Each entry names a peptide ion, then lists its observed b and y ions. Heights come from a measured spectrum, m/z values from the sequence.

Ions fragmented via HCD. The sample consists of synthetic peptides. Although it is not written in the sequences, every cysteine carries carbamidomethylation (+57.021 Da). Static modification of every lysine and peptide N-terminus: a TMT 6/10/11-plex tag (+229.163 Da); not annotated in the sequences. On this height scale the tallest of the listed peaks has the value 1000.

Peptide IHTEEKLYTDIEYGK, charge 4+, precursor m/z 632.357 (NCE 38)
240.66 ... 50 (b2++)
291.18 ... 60 (b3++)
298.68 ... 60 (y3++)
343.25 ... 140 (b1)
355.71 ... 90 (b4++)
376.28 ... 180 (y1)
399.57 ... 470 (b6+++)
420.23 ... 90 (b5++)
433.30 ... 1000 (y2)
437.27 ... 430 (b7+++)
480.31 ... 130 (b2)
491.62 ... 80 (b8+++)
525.30 ... 30 (b9+++)
563.65 ... 310 (b10+++)
581.36 ... 10 (b3)
596.36 ... 580 (y3)
598.86 ... 180 (b6++)
655.40 ... 160 (b7++)
710.40 ... 20 (b4)
725.40 ... 190 (y4)
736.93 ... 80 (b8++)
787.45 ... 30 (b9++)
838.49 ... 30 (y5)
839.45 ... 20 (b5)
844.49 ... 40 (y10++)
844.97 ... 490 (b10++)
901.51 ... 40 (b11++)
953.51 ... 10 (y6)
966.03 ... 60 (b12++)

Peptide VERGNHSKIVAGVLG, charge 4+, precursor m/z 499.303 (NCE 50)
189.12 ... 930 (y2)
307.69 ... 150 (b3++)
308.17 ... 150 (b6+++)
329.24 ... 290 (b1)
337.18 ... 170 (b7+++)
393.23 ... 410 (b5++)
456.27 ... 1000 (b8+++)
458.28 ... 340 (b2)
461.76 ... 370 (b6++)
493.96 ... 800 (b9+++)
505.27 ... 270 (b7++)
515.32 ... 220 (y6)
526.99 ... 610 (b10+++)
550.67 ... 210 (b11+++)
569.67 ... 90 (b12+++)
614.38 ... 90 (b3)
671.40 ... 400 (b4)
683.90 ... 350 (b8++)
740.44 ... 390 (b9++)
785.45 ... 120 (b5)
1009.54 ... 140 (b7)

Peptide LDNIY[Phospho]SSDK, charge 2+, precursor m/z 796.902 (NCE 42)
343.25 ... 360 (b1)
376.28 ... 1000 (y1)
458.28 ... 970 (b2)
491.30 ... 130 (y2)
511.24 ... 20 (y6++)
572.32 ... 540 (b3)
578.33 ... 140 (y3)
665.37 ... 210 (y4)
685.41 ... 230 (b4)
908.40 ... 100 (y5)
928.44 ... 50 (b5)
1015.47 ... 20 (b6)
1021.48 ... 30 (y6)
1102.50 ... 10 (b7)
1135.52 ... 50 (y7)
1217.53 ... 50 (b8)
1250.55 ... 20 (y8)